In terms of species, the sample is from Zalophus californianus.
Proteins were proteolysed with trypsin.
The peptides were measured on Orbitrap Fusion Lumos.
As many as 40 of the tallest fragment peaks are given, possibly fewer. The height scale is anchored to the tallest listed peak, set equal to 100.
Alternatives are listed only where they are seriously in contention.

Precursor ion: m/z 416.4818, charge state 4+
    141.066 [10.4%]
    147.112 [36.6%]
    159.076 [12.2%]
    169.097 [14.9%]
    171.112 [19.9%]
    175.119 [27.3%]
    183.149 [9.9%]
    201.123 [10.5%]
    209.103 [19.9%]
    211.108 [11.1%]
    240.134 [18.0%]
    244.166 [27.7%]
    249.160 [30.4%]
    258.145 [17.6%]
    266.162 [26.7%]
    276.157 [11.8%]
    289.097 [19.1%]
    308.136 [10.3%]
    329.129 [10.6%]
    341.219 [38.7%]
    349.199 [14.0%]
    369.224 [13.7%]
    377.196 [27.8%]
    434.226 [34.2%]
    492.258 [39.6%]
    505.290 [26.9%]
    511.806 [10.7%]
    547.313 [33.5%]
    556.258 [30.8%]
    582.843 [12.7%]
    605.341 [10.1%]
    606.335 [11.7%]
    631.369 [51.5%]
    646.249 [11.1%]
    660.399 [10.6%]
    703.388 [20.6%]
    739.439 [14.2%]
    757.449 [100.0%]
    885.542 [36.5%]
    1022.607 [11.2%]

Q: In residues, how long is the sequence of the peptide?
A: 16 amino acid residues.

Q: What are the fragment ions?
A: 141.066 -> GT-H2O internal; 147.112 -> y1; 159.076 -> GT internal; 169.097 -> PA internal; 171.112 -> b2; 209.103 -> y4-NH3²⁺; 240.134 -> PAA internal; 258.145 -> y2-H2O; 266.162 -> HK internal; 276.157 -> y2; 289.097 -> GAC[+57.0215] internal; 329.129 -> AC[+57.0215]P internal; 377.196 -> PAAH internal; 434.226 -> y4; 505.290 -> PAAHK internal; 511.806 -> y9²⁺; 547.313 -> y5; 582.843 -> y11²⁺; 606.335 -> b12-H2O²⁺; 631.369 -> y12²⁺; 660.399 -> y6; 739.439 -> y7-H2O; 757.449 -> y7; 885.542 -> y8; 1022.607 -> y9

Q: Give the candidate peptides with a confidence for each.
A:
* IGAC[+57.0215]PAAHKPLLGTEK (almost certain)

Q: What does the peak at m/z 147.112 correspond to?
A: You are looking at y1 at m/z 147.112, which corresponds to the last residue (K), charge 1+.

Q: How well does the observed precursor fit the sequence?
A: Calculation gives m/z 416.4804, hence an error of +3.5 ppm.

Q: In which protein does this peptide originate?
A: Prosaposin (LOC113921867, A0A6J2CXT6), residues 482 to 497.

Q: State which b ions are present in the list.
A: b2.